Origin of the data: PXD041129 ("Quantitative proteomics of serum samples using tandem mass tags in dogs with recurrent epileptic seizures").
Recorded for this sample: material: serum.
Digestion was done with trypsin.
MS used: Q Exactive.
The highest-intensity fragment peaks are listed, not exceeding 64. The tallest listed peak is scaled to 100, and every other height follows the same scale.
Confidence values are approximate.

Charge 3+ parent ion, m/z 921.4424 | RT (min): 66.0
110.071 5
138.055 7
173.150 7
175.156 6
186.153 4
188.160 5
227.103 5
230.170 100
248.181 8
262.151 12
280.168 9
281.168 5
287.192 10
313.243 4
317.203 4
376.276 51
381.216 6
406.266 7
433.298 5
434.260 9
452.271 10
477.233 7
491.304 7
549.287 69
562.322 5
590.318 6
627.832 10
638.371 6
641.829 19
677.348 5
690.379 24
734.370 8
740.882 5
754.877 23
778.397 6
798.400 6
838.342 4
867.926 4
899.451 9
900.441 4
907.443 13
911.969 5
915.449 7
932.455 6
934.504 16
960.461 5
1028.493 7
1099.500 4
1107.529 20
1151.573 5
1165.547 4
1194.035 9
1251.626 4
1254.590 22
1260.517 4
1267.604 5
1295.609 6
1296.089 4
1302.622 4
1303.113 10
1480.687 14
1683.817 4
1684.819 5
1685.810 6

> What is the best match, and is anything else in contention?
{"(tmt)-GFN(deam)C(cam)ESK(tmt)PEPEETC(cam)FDK(tmt)": "near certain, 99%"}

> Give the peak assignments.
227.103 is PE internal | 230.170 is tag ion | 287.192 is b_1 | 376.276 is y_1 | 406.266 is a_2 | 434.260 is b_2 | 491.304 is y_2 | 549.287 is b_3 | 638.371 is y_3 | 641.829 is b_7^2 | 734.370 is C(cam)ESK(tmt) internal | 754.877 is b_9^2 | 798.400 is y_4 | 867.926 is b_11^2 | 899.451 is y_5 | 915.449 is p-18^3 | 932.455 is b_12^2 | 1028.493 is y_6 | 1107.529 is y_14^2 | 1194.035 is b_16^2 | 1254.590 is y_8 | 1480.687 is y_10

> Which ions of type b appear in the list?
b1, b2, b3, b7, b9, b11, b12 and b16.